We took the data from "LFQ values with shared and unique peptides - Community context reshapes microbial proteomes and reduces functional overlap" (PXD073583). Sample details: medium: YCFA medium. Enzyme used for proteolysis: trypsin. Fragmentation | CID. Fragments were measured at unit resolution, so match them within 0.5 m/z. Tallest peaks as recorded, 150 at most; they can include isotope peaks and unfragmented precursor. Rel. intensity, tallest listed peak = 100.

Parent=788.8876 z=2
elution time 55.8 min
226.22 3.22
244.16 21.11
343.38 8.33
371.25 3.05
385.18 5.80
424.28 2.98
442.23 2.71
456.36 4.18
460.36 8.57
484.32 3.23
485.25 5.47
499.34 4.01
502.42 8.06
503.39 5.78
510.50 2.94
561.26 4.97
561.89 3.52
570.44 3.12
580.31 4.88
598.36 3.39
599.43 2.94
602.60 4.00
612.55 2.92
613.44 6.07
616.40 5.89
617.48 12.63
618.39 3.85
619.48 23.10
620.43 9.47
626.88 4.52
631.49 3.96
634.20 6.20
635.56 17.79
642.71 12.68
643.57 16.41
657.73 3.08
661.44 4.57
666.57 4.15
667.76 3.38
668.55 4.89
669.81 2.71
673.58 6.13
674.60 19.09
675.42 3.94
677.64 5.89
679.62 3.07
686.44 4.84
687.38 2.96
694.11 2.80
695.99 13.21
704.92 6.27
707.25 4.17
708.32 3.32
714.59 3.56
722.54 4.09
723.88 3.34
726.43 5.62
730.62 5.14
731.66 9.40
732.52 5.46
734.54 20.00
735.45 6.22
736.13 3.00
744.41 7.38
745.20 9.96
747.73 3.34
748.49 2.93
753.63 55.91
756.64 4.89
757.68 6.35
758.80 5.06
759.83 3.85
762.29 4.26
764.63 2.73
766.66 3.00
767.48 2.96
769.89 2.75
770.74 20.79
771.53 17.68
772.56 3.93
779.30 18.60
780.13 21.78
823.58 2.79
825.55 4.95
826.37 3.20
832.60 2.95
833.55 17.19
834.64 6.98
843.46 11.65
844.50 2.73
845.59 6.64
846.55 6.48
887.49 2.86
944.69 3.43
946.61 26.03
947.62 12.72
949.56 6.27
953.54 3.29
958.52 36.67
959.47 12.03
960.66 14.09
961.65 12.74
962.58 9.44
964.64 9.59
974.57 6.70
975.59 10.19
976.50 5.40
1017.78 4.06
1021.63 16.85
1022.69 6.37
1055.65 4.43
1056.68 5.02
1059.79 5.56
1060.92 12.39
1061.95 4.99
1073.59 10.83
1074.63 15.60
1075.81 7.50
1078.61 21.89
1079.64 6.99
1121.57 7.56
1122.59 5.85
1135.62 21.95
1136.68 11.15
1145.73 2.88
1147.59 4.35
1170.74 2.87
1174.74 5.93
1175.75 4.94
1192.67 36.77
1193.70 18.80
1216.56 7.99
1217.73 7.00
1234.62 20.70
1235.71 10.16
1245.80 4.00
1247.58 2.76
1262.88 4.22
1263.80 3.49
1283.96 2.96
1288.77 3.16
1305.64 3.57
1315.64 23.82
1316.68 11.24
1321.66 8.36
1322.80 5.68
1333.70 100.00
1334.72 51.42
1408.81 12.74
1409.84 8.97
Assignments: 244.16 -> y2+ +PK, 343.38 -> y3+ +V, 456.36 -> y4+ +L, 619.48 -> y5+ +Y, 734.54 -> y6+ +D, 833.55 -> y7+ +V, 964.64 -> y8+ +M, 1021.63 -> y9+ +G, 1078.61 -> y10+ +G, 1135.62 -> y11+ +G, 1192.67 -> y12+ +G, 1321.66 -> y13+ +E, 1408.81 -> y14+ +S, 753.63 -> y15++ +P, 385.18 -> b4+, 442.23 -> b5+ +G, 499.34 -> b6+ +G, 744.41 -> b9+ +GGM, 843.46 -> b10+ +V, 958.52 -> b11+ +D, 1121.57 -> b12+ +Y, 1234.62 -> b13+ +L, 1333.70 -> b14+ +V, 226.22 -> y2-H2O+, 946.61 -> y8-H2O+, 1174.74 -> y12-H2O+, 424.28 -> b5-H2O+, 726.43 -> b9-H2O+, 1216.56 -> b13-H2O+, 1315.64 -> b14-H2O+, 780.13 -> precursor-H2O++, 620.43 -> y5+ M+1, 735.45 -> y6+ M+1, 834.64 -> y7+ M+1, 844.50 -> b10+ M+1, 947.62 -> y8-H2O+ M+1, 959.47 -> b11+ M+1, 1022.69 -> y9+ M+1, 1079.64 -> y10+ M+1, 1122.59 -> b12+ M+1, 1136.68 -> y11+ M+1, 1175.75 -> y12-H2O+ M+1, 1193.70 -> y12+ M+1, 1217.73 -> b13-H2O+ M+1, 1235.71 -> b13+ M+1, 1316.68 -> b14-H2O+ M+1, 1322.80 -> y13+ M+1, 1334.72 -> b14+ M+1, 1409.84 -> y14+ M+1
Proposed sequence: APSEGGGGMVDYLVPK
Confidence: 0.99
PTMs: none; Monoisotopic mass: 1575.7603 Da; Precursor mass error: +0.2 ppm; Matched intensity: 56%; Protein match: Arabinogalactan oligomer / maltooligosaccharide transport system permease protein (SAMN02745229_03144, A0A1M6BEH7); Taxon: Butyrivibrio fibrisolvens; Observed mass: 1575.761 Da